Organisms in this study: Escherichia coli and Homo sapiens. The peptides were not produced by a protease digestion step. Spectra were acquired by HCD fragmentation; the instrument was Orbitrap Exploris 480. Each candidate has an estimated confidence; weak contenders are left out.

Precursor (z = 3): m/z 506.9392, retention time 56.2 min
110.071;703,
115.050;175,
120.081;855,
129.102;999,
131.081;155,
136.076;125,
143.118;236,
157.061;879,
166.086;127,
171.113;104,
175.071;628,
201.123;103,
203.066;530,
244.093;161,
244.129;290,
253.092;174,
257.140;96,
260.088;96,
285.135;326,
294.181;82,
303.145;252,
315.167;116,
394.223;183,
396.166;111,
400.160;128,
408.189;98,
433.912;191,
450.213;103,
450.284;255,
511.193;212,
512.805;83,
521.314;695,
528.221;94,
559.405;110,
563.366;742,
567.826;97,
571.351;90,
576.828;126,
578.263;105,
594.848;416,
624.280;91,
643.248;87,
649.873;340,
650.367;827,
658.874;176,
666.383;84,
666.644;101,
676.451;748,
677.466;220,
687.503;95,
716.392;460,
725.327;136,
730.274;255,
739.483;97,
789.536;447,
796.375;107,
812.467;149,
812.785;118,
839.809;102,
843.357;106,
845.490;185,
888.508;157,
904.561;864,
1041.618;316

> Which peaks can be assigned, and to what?
imm H = 110.071; imm F = 120.081; y1 = 166.086; a2 = 175.071; b2 = 203.066; int. DQ = 244.093; int. HD = 253.092; int. FH-CO = 257.140; int. FH = 285.135; y2 = 294.181; int. FHD = 400.160; y3 = 450.284; y8-NH3++ = 512.805; y8++ = 521.314; int. DQFH = 528.221; y4 = 563.366; y9++ = 594.848; y10-H2O++ = 649.873; y10-NH3++ = 650.367; y10++ = 658.874; y5 = 676.451; y11++ = 716.392; b6 = 730.274; y6 = 789.536; b7 = 843.357; y7 = 904.561; y8 = 1041.618

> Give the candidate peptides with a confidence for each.
SDQFHDILIRKF, probability 99%

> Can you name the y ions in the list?
y1, y2, y3, y4, y5, y6, y7, y8, y9, y10 and y11.

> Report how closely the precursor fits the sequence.
With a calculated m/z of 506.9403, the error comes to -2.2 ppm.